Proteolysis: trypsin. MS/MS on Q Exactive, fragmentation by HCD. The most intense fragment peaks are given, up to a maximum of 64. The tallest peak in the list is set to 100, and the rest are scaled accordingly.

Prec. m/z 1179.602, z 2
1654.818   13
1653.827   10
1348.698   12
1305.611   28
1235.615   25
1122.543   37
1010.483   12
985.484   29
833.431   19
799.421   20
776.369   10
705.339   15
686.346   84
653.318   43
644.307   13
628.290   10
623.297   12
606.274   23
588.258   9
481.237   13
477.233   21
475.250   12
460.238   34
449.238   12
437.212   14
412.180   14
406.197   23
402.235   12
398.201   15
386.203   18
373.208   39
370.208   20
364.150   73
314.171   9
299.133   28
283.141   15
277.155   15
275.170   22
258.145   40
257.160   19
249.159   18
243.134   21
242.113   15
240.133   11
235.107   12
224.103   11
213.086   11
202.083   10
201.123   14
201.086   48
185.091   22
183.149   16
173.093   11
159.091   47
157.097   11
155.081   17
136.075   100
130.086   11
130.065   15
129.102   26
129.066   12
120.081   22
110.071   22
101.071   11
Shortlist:
1. AEYLEVAYALIHGELPNAEQK: almost certain, 99%
Mods: none; Formula: C107H164N26O34; Calculated monoisotopic mass: 2357.1903 Da; Matched intensity: 61%; Cleavages seen: 14 of 20
Peak assignments: immonium Q 101.07 | immonium H 110.07 | y1-H2O 129.10 | y1-NH3 130.09 | immonium Y 136.08 | a2 173.09 | b2 201.09 | int(AY) 235.11 | int(LE) 243.13 | int(YL-CO) 249.16 | y2-H2O 257.16 | y2-NH3 258.15 | y2 275.17 | int(YL) 277.16 | b3 364.15 | y3-H2O 386.20 | int(EYL) 406.20 | int(PNAE) 412.18 | int(IHGE) 437.21 | a4 449.24 | y4 475.25 | b4 477.23 | b5-H2O 588.26 | b5 606.27 | y6 686.35 | b6 705.34 | b7 776.37 | y7 799.42 | y9 985.48 | b9 1010.48 | y10 1122.54 | y11 1235.62 | y12 1348.70 | y15 1653.83 | b15-H2O 1654.82